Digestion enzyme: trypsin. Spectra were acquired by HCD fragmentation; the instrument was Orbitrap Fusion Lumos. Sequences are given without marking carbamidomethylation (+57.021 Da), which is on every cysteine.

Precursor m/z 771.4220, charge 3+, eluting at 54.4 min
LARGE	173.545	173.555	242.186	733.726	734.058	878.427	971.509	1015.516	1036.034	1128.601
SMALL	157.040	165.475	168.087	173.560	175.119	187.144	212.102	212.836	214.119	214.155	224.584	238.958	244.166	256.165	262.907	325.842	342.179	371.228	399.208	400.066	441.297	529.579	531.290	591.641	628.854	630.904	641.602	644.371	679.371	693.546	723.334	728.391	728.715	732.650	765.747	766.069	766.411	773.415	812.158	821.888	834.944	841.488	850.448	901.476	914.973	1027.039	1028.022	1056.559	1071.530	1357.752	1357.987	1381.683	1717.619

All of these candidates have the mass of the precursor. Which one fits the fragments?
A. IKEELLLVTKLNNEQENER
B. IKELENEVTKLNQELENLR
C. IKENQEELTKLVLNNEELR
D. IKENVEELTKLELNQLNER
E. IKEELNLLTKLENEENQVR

Best fit: B
Matched b and y ions: 6 for A, 18 for B, 6 for C, 12 for D and 6 for E.

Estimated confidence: near certain, 99%
Peak assignments: 175.119 y1 | 242.186 b2 | 371.228 b3 | 531.290 y4 | 628.854 y10^2+ | 644.371 y5 | 679.371 y11^2+ | 733.726 y18^3+ | 734.058 y18^3+ 13C | 765.747 p-NH3^3+ | 773.415 y6 | 834.944 b14^2+ | 850.448 y14^2+ | 901.476 y7 | 914.973 y15^2+ | 971.509 y16^2+ | 1015.516 y8 | 1027.039 y17-H2O^2+ | 1036.034 y17^2+ | 1056.559 b9 | 1128.601 y9 | 1357.752 y11